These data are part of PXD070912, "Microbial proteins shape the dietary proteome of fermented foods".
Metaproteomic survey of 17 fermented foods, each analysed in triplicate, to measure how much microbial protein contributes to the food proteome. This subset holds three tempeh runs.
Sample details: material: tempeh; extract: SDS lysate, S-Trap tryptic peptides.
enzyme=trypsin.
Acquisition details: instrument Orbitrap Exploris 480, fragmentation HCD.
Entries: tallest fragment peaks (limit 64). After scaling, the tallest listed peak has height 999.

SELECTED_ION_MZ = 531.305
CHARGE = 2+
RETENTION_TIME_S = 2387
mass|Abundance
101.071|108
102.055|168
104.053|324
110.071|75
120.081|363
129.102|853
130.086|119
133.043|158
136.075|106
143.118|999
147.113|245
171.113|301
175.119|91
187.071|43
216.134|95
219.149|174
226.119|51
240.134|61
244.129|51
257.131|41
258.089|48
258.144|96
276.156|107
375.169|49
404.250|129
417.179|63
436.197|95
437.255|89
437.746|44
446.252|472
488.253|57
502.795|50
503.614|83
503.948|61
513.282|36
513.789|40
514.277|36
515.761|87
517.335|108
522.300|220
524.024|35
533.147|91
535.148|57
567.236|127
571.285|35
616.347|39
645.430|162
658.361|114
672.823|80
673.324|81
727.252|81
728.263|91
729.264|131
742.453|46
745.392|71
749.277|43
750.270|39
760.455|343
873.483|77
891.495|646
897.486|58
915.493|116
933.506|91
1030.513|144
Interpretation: GIMDKIKEK
How sure: very strong, 99%
Mods: none
Monoisotopic mass: 1060.5951 Da
Cleavages seen: 8 of 8
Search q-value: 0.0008
Residues the ladder does not order: none
Peak identities:
147.11,y1
276.16,y2
404.25,y3
517.34,y4
645.43,y5
760.46,y6
891.50,y7
446.25,y7++
502.80,y8++
171.11,b2
417.18,b4
658.36,b6
915.49,b8
129.10,y1-H2O
130.09,y1-NH3
258.14,y2-H2O
742.45,y6-H2O
873.48,y7-H2O
897.49,b8-H2O
143.12,a2
522.30,prec-H2O++
216.13,int(DK-CO)
244.13,int(DK)
375.17,int(MDK)
488.25,int(IMDK)
102.06,E immonium
104.05,M immonium